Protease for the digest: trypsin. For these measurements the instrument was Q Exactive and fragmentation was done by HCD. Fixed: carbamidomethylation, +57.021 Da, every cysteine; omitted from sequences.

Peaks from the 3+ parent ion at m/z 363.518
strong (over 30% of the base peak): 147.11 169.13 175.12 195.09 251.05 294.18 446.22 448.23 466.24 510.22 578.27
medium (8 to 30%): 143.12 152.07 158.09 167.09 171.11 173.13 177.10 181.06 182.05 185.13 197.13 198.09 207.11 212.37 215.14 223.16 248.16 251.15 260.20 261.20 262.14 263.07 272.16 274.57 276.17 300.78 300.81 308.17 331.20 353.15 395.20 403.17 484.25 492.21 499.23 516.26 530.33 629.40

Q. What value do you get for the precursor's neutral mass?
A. First m/z − 1.00728, then × 3: 1087.532 Da.

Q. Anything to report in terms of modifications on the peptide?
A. Yes, as follows: oxidation on M8.

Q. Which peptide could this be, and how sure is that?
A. {"GHITGIDM(+15.99)TK": 0.99}

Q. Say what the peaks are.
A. y1 at 147.11, y2 at 248.16, y3 at 395.20, y4 at 510.22, y9^2 at 516.26, b2 at 195.09, b3 at 308.17, b5 at 466.24, y3-64 at 331.20, y4-64 at 446.22, y4-18 at 492.21, b5-18 at 448.23, a2 at 167.09, internal ITG at 272.16

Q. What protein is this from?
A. Arsenite methyltransferase (As3mt, Q8VHT6), residues 96 to 105.

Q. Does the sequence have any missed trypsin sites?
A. Zero.

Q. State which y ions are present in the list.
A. y1, y2, y3, y4 and y9.

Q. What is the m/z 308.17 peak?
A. The ion b3 accounts for m/z 308.17: the first 3 residues (GHI), charge 1+.